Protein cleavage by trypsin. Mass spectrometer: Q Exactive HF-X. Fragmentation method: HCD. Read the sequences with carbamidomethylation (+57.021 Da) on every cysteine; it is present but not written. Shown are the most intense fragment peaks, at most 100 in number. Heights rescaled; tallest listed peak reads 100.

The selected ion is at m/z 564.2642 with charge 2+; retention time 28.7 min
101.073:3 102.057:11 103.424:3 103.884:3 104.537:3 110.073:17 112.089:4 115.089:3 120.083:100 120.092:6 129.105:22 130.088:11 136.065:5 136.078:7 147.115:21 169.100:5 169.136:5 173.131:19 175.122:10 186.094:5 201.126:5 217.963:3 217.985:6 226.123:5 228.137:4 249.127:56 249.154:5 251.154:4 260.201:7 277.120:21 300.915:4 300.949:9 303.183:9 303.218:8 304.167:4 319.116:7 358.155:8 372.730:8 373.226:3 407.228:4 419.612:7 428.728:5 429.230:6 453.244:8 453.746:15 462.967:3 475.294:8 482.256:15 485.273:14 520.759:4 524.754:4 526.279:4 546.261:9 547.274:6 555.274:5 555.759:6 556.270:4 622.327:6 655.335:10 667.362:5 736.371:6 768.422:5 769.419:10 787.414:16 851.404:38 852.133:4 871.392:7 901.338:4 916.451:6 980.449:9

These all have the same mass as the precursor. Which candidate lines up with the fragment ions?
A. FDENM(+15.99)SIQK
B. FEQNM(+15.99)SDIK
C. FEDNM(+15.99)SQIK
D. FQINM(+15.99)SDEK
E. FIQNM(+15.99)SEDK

C; FEDNM(+15.99)SQIK.

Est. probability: 99%
Fragment annotation:
* 120.083 = immonium F
* 249.127 = a2
* 851.404 = y7
* 129.105 = y1-H2O
* 147.115 = y1
* 277.120 = b2
* 102.057 = immonium E
* 130.088 = y1-NH3
* 980.449 = y8
* 475.294 = y4
* 260.201 = y2
* 916.451 = y8-CH4SO
* 622.327 = y5
* 736.371 = y6
* 101.073 = immonium Q